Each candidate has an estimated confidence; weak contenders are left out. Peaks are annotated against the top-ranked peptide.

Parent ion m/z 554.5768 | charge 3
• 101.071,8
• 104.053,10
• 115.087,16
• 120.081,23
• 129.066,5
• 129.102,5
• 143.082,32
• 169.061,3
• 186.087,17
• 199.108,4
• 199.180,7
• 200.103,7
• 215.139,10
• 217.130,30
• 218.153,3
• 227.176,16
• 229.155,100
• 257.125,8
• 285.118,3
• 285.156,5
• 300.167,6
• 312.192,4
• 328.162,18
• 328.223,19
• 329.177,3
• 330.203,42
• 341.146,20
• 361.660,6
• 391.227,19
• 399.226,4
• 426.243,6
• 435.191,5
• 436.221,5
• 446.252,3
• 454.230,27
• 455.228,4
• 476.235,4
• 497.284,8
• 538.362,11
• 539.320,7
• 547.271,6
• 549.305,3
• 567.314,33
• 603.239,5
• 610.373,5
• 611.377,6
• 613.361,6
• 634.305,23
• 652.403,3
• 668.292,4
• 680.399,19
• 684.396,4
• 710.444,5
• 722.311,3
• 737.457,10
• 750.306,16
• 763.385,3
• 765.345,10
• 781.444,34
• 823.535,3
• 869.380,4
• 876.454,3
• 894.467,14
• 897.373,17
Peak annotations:
  218.153 y2
  476.235 y4
  547.271 y5
  634.305 y6
  765.345 y7
  603.239 b5
  750.306 b6
  897.373 b7
  129.102 y1-H2O
  722.311 a6
  869.380 a7
  104.053 M immonium
  120.081 F immonium
Candidate: DTDRDFFMSAEEAK 99%
Calculated monoisotopic mass: 1660.7039 Da
Precursor mass error: +2.8 ppm
Bonds covered: 7 of 13
Source protein: ATP-dependent Clp protease proteolytic subunit (clpP, A0A1M6IYQ1)
Protein positions: 169-182
Residues whose order the peaks leave open: D1-D5, A13-K14

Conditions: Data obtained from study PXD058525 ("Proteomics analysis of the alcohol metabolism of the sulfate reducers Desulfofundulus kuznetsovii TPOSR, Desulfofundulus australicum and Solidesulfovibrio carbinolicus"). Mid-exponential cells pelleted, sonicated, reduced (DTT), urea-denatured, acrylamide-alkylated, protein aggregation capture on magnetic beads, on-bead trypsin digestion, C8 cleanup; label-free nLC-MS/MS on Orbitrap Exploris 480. Conditions of this sample: organism: Desulfofundulus kuznetsovii; strain: TPOSR; material: cells; genotype: wild type; treatment: electron donor: lactate (control); dose: 20 mM; time: mid-exponential phase; setting: 55 °C. Digest: trypsin. Data were collected with HCD fragmentation on Orbitrap Exploris 480.